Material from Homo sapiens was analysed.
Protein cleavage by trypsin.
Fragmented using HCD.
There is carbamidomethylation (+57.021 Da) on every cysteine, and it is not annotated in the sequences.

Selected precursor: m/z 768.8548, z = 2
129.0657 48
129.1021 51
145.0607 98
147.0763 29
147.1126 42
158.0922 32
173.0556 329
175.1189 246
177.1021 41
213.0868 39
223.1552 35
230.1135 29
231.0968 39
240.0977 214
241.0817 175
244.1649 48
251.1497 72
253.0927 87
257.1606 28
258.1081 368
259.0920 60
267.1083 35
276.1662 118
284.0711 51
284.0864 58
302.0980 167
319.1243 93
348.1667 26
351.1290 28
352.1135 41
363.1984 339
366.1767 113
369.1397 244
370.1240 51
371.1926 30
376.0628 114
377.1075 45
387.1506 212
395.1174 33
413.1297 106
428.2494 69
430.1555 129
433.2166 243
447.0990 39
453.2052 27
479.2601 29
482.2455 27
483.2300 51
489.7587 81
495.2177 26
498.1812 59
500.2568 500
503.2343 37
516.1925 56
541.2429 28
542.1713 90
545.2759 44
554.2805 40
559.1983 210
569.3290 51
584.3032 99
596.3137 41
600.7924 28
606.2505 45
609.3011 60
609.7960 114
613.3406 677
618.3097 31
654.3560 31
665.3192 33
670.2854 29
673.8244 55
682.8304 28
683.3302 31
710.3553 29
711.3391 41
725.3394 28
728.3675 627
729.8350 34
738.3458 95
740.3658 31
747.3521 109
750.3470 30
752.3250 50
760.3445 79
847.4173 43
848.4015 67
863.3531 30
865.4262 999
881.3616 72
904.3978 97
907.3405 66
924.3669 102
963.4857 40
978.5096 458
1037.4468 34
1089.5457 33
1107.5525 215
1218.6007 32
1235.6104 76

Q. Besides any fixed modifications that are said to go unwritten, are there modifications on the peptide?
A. Modified: yes (carbamylation on the N-terminus).

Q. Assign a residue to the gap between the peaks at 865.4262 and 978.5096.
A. Gap of 113.0834 observed, consistent with residue mass 113.0841 for leucine or isoleucine (L/I).

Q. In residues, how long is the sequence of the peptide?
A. Residue count: 12.

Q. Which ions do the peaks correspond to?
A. 175.12 = y1, 276.17 = y2, 363.20 = y3, 500.26 = y4, 613.34 = y5, 728.37 = y6, 865.43 = y7, 433.22 = y7²⁺, 978.51 = y8, 489.76 = y8²⁺, 1107.55 = y9, 554.28 = y9²⁺, 1235.61 = y10, 618.31 = y10²⁺, 682.83 = y11²⁺, 173.06 = b1, 302.10 = b2, 430.16 = b3, 559.20 = b4, 924.37 = b7, 1037.45 = b8, 158.09 = y1-NH3, 482.25 = y4-H2O, 483.23 = y4-NH3, 596.31 = y5-NH3, 710.36 = y6-H2O, 711.34 = y6-NH3, 847.42 = y7-H2O, 848.40 = y7-NH3, 1089.55 = y9-H2O, 545.28 = y9-H2O²⁺, 609.30 = y10-H2O²⁺, 609.80 = y10-NH3²⁺, 673.82 = y11-H2O²⁺, 284.09 = b2-H2O, 413.13 = b3-NH3, 542.17 = b4-NH3, 907.34 = b7-NH3, 145.06 = a1, 760.34 = precursor-NH3²⁺, 223.16 = int LH-CO, 230.11 = int EQ-CO, 240.10 = int EQ-H2O, 251.15 = int LH, 253.09 = int HD, 258.11 = int EQ, 366.18 = int LHD, 369.14 = int EQE-H2O, 371.19 = int QEL, 387.15 = int EQE, 453.21 = int DIHS, 479.26 = int LHDI, 495.22 = int ELHD, 503.23 = int HDIH, 683.33 = y11²⁺ isotope

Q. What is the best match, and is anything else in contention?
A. [+43.0058]-EEQELHDIHSTR (99%)

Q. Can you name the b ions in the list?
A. b1, b2, b3, b4, b7 and b8.

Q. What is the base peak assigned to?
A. m/z: 865.4262 | Ion: y7 | Description: the last 7 residues (HDIHSTR), charge 1+